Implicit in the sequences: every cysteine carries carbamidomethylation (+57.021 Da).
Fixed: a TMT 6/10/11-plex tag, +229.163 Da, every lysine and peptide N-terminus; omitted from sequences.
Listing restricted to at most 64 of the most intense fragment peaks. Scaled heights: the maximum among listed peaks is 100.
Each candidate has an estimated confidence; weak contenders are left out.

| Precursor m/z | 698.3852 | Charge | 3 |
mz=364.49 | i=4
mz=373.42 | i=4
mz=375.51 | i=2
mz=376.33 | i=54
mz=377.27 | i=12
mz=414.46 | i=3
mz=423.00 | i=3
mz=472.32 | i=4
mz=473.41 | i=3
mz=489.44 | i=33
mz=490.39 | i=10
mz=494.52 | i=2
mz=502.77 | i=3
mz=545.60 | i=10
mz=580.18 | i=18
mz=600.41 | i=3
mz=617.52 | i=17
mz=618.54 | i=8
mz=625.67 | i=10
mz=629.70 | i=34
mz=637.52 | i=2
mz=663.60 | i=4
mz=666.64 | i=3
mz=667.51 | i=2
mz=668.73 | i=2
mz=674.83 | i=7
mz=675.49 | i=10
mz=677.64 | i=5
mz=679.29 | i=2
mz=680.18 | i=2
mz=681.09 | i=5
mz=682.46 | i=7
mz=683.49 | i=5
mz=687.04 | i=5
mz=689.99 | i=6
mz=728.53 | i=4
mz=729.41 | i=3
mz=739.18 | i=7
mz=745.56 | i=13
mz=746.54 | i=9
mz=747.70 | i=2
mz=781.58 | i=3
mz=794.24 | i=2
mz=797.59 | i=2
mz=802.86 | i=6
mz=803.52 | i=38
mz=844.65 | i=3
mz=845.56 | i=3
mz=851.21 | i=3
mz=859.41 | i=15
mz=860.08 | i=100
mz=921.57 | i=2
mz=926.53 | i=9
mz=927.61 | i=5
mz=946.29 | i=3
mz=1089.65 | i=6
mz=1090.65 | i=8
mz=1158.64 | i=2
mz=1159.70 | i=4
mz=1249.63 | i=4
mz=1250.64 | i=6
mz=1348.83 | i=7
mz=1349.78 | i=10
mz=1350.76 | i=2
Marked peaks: 376.33 y1, 489.44 y2, 617.52 y3, 859.41 b12^2, 745.56 y4, 377.27 y1 13C, 490.39 y2 13C, 545.60 b7^2, 625.67 b8^2, 926.53 b6, 618.54 y3 13C, 682.46 b4, 1348.83 b9, 1089.65 b7, 927.61 b6 13C, 1249.63 b8, 728.53 y4-17, 472.32 b2, 844.65 y5, 502.77 y6^2, 797.59 b5
Candidates, best first:
1. IEPIDEYCVQQLK [0.99]
Chemical formula: C88[13C]8H155N19[15N]2O28S
Monoisotopic mass: 2092.1280 Da
Error: +2.7 ppm
Bond coverage: 10 of 12
Measured neutral mass: 2092.134 Da
Peptide ends: one end was not made by the enzyme
Residues the ladder does not order: I1-E2, P3-I4

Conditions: Species of origin: Homo sapiens. Experimental condition: run type: fraction series; strain: Jurkat; material: cells; health: T-cell acute lymphoblastic leukemia cell line; time: 4 hours; tmt channels: vehicle (DMSO) x3, ALV1 1 µM, ALV2 1 µM; fraction: 14. Proteins were cut into peptides with trypsin. The mass spectrometer used was Orbitrap Fusion Lumos, with CID as the fragmentation method. Expect fragment mass errors of up to 0.5 m/z.